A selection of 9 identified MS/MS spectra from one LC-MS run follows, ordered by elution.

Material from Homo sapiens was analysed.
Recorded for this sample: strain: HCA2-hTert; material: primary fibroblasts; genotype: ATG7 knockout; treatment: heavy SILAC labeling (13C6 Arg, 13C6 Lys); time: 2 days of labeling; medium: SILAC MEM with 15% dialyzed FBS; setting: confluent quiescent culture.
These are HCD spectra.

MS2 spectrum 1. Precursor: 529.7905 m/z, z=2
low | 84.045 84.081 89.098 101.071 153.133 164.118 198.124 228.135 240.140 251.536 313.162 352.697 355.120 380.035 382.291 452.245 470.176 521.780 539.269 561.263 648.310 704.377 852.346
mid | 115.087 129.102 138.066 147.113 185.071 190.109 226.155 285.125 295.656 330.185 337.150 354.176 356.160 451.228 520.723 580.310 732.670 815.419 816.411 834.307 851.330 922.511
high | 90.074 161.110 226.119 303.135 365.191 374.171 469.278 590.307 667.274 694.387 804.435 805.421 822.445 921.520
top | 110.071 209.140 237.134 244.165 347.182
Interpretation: HVQPQPQPK
Match confidence: confident
Modified residues: none
Monoisotopic mass: 1057.5669 Da
Precursor mass error: -0.4 ppm
Species: Homo sapiens
Annotation:
147.113,y1+ +K
244.165,y2+ +P
469.278,y4+ +PQ
694.387,y6+ +PQ
822.445,y7+ +Q
921.520,y8+ +V
237.134,b2+ +HV
365.191,b3+ +Q
590.307,b5+ +PQ
295.656,b5++
815.419,b7+ +PQ
129.102,y1-H2O+
226.155,y2-H2O+
580.310,y5-NH3+
805.421,y7-NH3+
347.182,b3-H2O+
209.140,a2+
198.124,internal QP-CO
226.119,internal QP
228.135,internal VQ
354.176,internal QPQ
451.228,internal QPQP
84.045,Imm-Q-NH3
84.081,Imm-K-NH3
101.071,Imm-Q
110.071,Imm-H

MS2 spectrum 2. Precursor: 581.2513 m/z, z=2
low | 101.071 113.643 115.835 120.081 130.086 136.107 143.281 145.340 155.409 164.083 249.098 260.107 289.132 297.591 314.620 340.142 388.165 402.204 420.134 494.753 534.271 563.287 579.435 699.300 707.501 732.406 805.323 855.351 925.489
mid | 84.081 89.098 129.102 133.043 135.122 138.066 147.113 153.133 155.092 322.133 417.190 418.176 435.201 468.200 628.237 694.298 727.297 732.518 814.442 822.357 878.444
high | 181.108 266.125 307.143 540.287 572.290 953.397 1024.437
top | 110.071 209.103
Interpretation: HAMQC[Carbamidomethyl]VQC[Carbamidomethyl]K
Match confidence: confident
Modified residues: carbamidomethylation on C5 and carbamidomethylation on C8
Monoisotopic mass: 1160.4889 Da
Precursor mass error: -0.7 ppm
Species: Homo sapiens
Annotation:
147.113,y1+ +K
307.143,y2+ +C[Carbamidomethyl]
435.201,y3+ +Q
534.271,y4+ +V
694.298,y5+ +C[Carbamidomethyl]
822.357,y6+ +Q
953.397,y7+ +M
1024.437,y8+ +A
209.103,b2+ +HA
340.142,b3+ +M
468.200,b4+ +Q
628.237,b5+ +C[Carbamidomethyl]
314.620,b5++
727.297,b6+ +V
855.351,b7+ +Q
129.102,y1-H2O+
130.086,y1-NH3+
289.132,y2-H2O+
417.190,y3-H2O+
418.176,y3-NH3+
805.323,y6-NH3+
322.133,b3-H2O+
181.108,a2+
260.107,internal MQ
388.165,internal QC[Carbamidomethyl]V
420.134,internal MQC[Carbamidomethyl]
84.081,Imm-K-NH3
101.071,Imm-Q
110.071,Imm-H
133.043,Imm-C(cam)

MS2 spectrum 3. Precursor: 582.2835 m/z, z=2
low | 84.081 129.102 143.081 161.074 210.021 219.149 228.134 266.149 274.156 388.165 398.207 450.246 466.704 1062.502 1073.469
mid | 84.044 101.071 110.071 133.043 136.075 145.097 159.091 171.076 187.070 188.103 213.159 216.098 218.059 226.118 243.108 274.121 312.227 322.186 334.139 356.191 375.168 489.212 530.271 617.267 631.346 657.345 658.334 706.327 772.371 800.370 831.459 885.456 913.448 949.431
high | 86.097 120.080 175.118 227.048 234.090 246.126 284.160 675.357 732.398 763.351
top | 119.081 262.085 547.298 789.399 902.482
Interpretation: TC[Carbamidomethyl]INQPQFR
Match confidence: confident
Modified residues: carbamidomethylation on C2
Monoisotopic mass: 1162.5553 Da
Precursor mass error: -2.5 ppm
Species: Homo sapiens
Annotation:
175.118,y1+ +R
322.186,y2+ +F
450.246,y3+ +Q
547.298,y4+ +P
675.357,y5+ +Q
789.399,y6+ +N
902.482,y7+ +I
262.085,b2+ +TC[Carbamidomethyl]
375.168,b3+ +I
489.212,b4+ +N
617.267,b5+ +Q
530.271,y4-NH3+
658.334,y5-NH3+
772.371,y6-NH3+
885.456,y7-NH3+
234.090,a2+
226.118,internal QP
228.134,internal IN
243.108,internal NQ
246.126,internal C[Carbamidomethyl]I-CO
274.121,internal C[Carbamidomethyl]I
356.191,internal INQ
388.165,internal C[Carbamidomethyl]IN
84.044,Imm-Q-NH3
86.097,Imm-L/I
101.071,Imm-Q
120.080,Imm-F
133.043,Imm-C(cam)

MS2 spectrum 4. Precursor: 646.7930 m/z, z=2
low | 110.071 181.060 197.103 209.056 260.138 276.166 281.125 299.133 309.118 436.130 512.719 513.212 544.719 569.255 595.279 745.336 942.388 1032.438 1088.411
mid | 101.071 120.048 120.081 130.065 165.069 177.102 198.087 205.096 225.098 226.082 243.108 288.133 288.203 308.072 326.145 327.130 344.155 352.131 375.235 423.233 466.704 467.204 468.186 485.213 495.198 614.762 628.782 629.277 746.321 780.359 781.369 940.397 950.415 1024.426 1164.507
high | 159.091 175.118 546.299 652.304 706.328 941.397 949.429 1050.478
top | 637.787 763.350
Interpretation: QNTWGC[Carbamidomethyl]GNSLR
Match confidence: confident
Modified residues: carbamidomethylation on C6
Monoisotopic mass: 1291.5728 Da
Precursor mass error: -1.0 ppm
Species: Homo sapiens
Annotation:
175.118,y1+ +R
288.203,y2+ +L
375.235,y3+ +S
546.299,y5+ +GN
706.328,y6+ +C[Carbamidomethyl]
763.350,y7+ +G
949.429,y8+ +W
1050.478,y9+ +T
243.108,b2+ +QN
344.155,b3+ +T
745.336,y7-H2O+
746.321,y7-NH3+
466.704,y8-NH3++
225.098,b2-H2O+
226.082,b2-NH3+
326.145,b3-H2O+
327.130,b3-NH3+
513.212,b4-NH3+
101.071,a1+
637.787,prec-H2O++
260.138,internal TW-CO
288.133,internal TW
159.091,Imm-W
Probable co-eluting peptide: GFM[Oxidation]C[Carbamidomethyl]QGGDFTR/2 at m/z 646.26, with b2+ 205.096, y2+ 276.166, b3+ 352.131, y3+ 423.233, y5+ 595.279, y6+ 652.304, y7+ 780.359, y8+ 940.397

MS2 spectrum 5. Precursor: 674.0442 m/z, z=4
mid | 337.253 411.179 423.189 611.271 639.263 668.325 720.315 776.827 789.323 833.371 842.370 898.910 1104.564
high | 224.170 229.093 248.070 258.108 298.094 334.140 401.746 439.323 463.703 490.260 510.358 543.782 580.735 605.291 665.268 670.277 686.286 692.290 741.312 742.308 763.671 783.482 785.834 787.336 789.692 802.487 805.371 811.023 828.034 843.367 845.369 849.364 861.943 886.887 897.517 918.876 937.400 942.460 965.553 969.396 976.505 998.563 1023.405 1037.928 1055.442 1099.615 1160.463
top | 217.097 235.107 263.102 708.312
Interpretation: FDAATLHTSTAM[Oxidation]AAQHGMDDDGTGQK
Match confidence: confident
Modified residues: oxidation on M12
Monoisotopic mass: 2692.1493 Da
Precursor mass error: -0.6 ppm
Species: Homo sapiens
Annotation:
490.260,y5+
605.291,y6+ +D
720.315,y7+ +D
1023.405,y10+ +GMD
1160.463,y11+ +H
580.735,y11++
789.323,y15++
918.876,y18++ +STA
969.396,y19++ +T
1037.928,y20++ +H
692.290,y20+++
763.671,y22+++ +TL
787.336,y23+++ +A
811.023,y24+++ +A
849.364,y25+++ +D
263.102,b2+ +FD
334.140,b3+ +A
937.400,y19-CH4SO++
235.107,a2+
258.108,internal DAA

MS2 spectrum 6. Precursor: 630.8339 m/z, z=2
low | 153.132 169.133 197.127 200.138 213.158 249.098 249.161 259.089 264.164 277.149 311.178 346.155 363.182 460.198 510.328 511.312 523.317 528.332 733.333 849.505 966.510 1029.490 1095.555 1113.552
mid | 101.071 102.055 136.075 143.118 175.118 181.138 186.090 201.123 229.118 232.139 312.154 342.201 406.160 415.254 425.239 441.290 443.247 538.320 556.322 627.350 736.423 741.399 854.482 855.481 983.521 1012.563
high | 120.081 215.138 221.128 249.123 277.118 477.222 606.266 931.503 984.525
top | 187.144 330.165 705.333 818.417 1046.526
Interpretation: TLDLLVENMGR
Match confidence: confident
Modified residues: none
Monoisotopic mass: 1259.6544 Da
Precursor mass error: -0.9 ppm
Species: Homo sapiens
Annotation:
175.118,y1+ +R
232.139,y2+ +G
363.182,y3+ +M
477.222,y4+ +N
606.266,y5+ +E
705.333,y6+ +V
818.417,y7+ +L
931.503,y8+ +L
1046.526,y9+ +D
215.138,b2+ +TL
330.165,b3+ +D
443.247,b4+ +L
346.155,y3-NH3+
460.198,y4-NH3+
197.127,b2-H2O+
312.154,b3-H2O+
425.239,b4-H2O+
538.320,b5-H2O+
187.144,a2+
415.254,a4+
201.123,internal LD-CO
213.158,internal LV
229.118,internal LD
342.201,internal LDL
102.055,Imm-E

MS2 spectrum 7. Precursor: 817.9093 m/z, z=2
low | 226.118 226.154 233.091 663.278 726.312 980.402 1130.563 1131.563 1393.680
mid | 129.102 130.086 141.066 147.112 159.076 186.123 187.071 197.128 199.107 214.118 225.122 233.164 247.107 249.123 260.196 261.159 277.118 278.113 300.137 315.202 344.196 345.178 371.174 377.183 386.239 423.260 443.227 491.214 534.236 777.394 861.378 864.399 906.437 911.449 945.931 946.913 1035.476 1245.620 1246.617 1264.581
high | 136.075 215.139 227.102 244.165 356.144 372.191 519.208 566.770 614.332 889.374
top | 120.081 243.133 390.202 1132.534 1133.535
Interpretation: ELFLPEEYPMAAPK
Match confidence: confident
Modified residues: none
Monoisotopic mass: 1633.8062 Da
Precursor mass error: -1.3 ppm
Species: Homo sapiens
Annotation:
147.112,y1+ +K
244.165,y2+ +P
315.202,y3+ +A
386.239,y4+ +A
614.332,y6+ +PM
777.394,y7+ +Y
906.437,y8+ +E
1035.476,y9+ +E
1132.534,y10+ +P
566.770,y10++
1245.620,y11+ +L
243.133,b2+ +EL
390.202,b3+ +F
129.102,y1-H2O+
130.086,y1-NH3+
226.154,y2-H2O+
225.122,b2-H2O+
372.191,b3-H2O+
215.139,a2+
199.107,internal PE-CO
227.102,internal PE
233.164,internal LF-CO
261.159,internal LF
300.137,internal PMA
356.144,internal PEE
371.174,internal PMAA
519.208,internal PEEY
120.081,Imm-F
136.075,Imm-Y
1133.535,y10+ 13C

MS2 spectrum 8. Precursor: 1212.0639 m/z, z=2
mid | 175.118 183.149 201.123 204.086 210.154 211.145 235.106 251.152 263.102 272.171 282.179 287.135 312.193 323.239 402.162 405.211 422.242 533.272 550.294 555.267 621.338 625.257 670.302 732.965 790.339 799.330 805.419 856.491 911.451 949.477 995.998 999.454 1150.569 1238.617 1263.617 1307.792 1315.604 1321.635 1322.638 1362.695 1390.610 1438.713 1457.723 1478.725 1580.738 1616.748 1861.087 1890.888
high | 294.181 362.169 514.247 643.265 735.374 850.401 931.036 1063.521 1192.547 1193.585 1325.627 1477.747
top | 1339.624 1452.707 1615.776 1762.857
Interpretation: STGEGTQFYLFENVDNAQQFK
Match confidence: confident
Modified residues: none
Monoisotopic mass: 2422.1077 Da
Precursor mass error: +2.3 ppm
Species: Homo sapiens
Annotation:
294.181,y2+ +FK
422.242,y3+ +Q
550.294,y4+ +Q
621.338,y5+ +A
735.374,y6+ +N
850.401,y7+ +D
949.477,y8+ +V
1063.521,y9+ +N
1192.547,y10+ +E
1339.624,y11+ +F
1452.707,y12+ +L
1615.776,y13+ +Y
1762.857,y14+ +F
1890.888,y15+ +Q
405.211,y3-NH3+
533.272,y4-NH3+
1321.635,y11-H2O+
643.265,b7-H2O+
790.339,b8-H2O+
287.135,internal GTQ
1322.638,y11-H2O+ 13C

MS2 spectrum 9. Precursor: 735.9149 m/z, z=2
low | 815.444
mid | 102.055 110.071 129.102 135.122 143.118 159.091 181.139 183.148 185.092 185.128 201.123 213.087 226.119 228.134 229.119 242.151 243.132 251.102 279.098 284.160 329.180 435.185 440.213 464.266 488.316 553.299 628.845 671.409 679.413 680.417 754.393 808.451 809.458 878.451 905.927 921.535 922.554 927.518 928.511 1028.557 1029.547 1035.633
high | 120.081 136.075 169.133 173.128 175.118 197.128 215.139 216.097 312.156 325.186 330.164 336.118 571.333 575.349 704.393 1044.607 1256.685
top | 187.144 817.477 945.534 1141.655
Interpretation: TLDPVQLESSLLR
Match confidence: confident
Modified residues: none
Monoisotopic mass: 1469.8090 Da
Precursor mass error: +4.3 ppm
Species: Homo sapiens
Annotation:
175.118,y1+ +R
488.316,y4+ +SLL
575.349,y5+ +S
704.393,y6+ +E
817.477,y7+ +L
945.534,y8+ +Q
1044.607,y9+ +V
1141.655,y10+ +P
571.333,y10++
1256.685,y11+ +D
628.845,y11++
215.139,b2+ +TL
330.164,b3+ +D
927.518,y8-H2O+
928.511,y8-NH3+
464.266,y8-H2O++
197.128,b2-H2O+
312.156,b3-H2O+
187.144,a2+
173.128,internal SL-CO
185.092,internal DP-CO
201.123,internal SL
213.087,internal DP
228.134,internal VQ
229.119,internal LD
242.151,internal QL
243.132,internal LE
325.186,internal PVQ
440.213,internal DPVQ
102.055,Imm-E